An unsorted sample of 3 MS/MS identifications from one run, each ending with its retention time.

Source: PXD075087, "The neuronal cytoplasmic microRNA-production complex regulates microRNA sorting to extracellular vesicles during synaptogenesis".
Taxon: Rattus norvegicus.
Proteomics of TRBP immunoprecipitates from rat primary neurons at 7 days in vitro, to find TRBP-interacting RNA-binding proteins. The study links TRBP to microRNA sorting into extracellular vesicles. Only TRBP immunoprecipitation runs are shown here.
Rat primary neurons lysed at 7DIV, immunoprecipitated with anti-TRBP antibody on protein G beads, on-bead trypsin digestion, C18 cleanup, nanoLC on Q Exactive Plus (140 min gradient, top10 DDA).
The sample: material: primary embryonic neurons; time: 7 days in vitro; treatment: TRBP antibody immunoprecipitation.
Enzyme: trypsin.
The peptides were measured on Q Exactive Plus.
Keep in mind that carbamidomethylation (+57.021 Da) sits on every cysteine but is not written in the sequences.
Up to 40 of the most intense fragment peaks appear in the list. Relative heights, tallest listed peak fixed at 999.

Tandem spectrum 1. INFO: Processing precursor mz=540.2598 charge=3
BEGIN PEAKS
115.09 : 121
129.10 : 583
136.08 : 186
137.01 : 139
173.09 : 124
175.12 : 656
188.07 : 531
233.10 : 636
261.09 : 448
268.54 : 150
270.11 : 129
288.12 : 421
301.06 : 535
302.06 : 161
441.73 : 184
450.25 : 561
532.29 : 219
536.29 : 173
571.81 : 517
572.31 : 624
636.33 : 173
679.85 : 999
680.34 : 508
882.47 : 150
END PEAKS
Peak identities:
y1 175.12
y4 532.29
y8++ 450.25
y10++ 536.29
y11++ 571.81
y12++ 636.33
y13++ 679.85
b2 261.09
y8-NH3 882.47
y8-NH3++ 441.73
a2 233.10
internal AT 173.09
internal SEA-H2O 270.11
internal SEA 288.12
immonium Y 136.08
y11++ isotope 572.31
Putative peptide: MESEAATPGGRPPYR (prob. 0.99)
Recorded at 28.4 min

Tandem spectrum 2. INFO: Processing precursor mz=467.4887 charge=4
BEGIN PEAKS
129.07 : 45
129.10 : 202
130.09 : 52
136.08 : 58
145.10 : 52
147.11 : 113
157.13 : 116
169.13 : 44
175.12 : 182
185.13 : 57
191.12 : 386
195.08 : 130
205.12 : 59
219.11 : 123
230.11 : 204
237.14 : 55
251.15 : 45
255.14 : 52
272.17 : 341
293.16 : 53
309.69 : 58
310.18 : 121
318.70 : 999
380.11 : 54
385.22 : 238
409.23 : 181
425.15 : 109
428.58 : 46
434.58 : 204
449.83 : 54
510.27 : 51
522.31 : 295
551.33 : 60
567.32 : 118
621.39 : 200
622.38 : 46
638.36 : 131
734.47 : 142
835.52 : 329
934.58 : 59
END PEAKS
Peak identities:
y1 175.12
y2 272.17
y3 409.23
y3++ 205.12
y4 522.31
y5 621.39
y6 734.47
y7 835.52
y8 934.58
b2 219.11
y2-NH3 255.14
a2 191.12
internal HV 237.14
internal IH 251.15
Putative peptide: FATDNSCHVTLVIHPR (prob. 0.99)
Recorded at 55.5 min

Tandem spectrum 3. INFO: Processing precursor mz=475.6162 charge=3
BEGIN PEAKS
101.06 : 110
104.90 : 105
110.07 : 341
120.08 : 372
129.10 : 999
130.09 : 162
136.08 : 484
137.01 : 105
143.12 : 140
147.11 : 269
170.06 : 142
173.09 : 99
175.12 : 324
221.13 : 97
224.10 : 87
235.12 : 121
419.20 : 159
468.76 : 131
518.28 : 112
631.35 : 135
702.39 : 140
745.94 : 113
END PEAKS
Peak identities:
y1 147.11
b3 419.20
b4 518.28
b5 631.35
b6 702.39
b8++ 468.76
y1-H2O 129.10
y1-NH3 130.09
immonium H 110.07
immonium F 120.08
Putative peptide: RFDVLAPHLTKK (prob. 0.99)
Recorded at 45.1 min